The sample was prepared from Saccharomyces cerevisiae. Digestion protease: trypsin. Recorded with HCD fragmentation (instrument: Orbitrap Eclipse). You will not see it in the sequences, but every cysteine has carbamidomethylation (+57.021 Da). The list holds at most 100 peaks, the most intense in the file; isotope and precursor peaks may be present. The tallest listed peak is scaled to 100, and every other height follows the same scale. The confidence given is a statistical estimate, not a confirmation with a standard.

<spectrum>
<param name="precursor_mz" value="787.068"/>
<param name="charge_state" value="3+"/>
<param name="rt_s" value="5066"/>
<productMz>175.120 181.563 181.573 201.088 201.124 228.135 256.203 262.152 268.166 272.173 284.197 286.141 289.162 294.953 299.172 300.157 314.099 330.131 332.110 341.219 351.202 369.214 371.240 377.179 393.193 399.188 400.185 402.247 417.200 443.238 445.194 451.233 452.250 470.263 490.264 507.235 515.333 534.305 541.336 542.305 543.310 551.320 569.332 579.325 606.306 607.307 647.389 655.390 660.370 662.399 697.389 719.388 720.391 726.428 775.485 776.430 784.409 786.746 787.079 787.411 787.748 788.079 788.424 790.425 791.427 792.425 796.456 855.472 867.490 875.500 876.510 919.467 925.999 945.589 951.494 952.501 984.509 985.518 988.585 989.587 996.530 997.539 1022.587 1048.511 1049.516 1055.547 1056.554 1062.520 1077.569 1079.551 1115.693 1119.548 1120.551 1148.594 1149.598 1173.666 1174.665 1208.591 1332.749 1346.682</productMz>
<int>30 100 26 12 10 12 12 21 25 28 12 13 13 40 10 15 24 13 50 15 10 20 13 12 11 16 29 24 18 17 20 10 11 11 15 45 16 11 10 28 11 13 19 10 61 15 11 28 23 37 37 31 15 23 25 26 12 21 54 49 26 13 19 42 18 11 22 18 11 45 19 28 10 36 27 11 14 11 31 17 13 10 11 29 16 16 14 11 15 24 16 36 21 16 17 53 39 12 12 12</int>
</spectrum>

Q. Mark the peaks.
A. 175.120 (y1), 393.193 (y3), 507.235 (y4), 606.306 (y5), 719.388 (y6), 790.425 (y7), 919.467 (y8), 1048.511 (y9), 1119.548 (y10), 1346.682 (y12), 332.110 (b3), 445.194 (b4), 443.238 (y4-CH4SO), 542.305 (y5-CH4SO), 655.390 (y6-CH4SO), 726.428 (y7-CH4SO), 855.472 (y8-CH4SO), 451.233 (y8-H2O++), 984.509 (y9-CH4SO), 1055.547 (y10-CH4SO), 314.099 (b3-H2O), 417.200 (a4), 284.197 (internal AIV), 299.172 (internal QVA), 300.157 (internal VAE), 330.131 (internal AEE), 351.202 (internal PK(ac)T-H2O), 369.214 (internal PK(ac)T), 470.263 (internal PK(ac)TT), 569.332 (internal PK(ac)TTV), 697.389 (internal PK(ac)TTVQ), 543.310 (y5-CH4SO isotope), 607.307 (y5 isotope), 720.391 (y6 isotope), 791.427 (y7 isotope), 792.425 (y7 2nd isotope), 985.518 (y9-CH4SO isotope), 1049.516 (y9 isotope), 1056.554 (y10-CH4SO isotope), 1120.551 (y10 isotope)

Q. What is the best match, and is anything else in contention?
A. ESDIPK(ac)TTVQVAEEAIVNAM(ox)R (prob. 99%)

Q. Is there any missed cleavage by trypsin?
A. None.

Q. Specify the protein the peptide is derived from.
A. Proteasome subunit beta type-7 (PRE4, P30657), residues 195 to 215.

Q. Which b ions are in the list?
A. b3 and b4.

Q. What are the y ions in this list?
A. y1, y3, y4, y5, y6, y7, y8, y9, y10 and y12.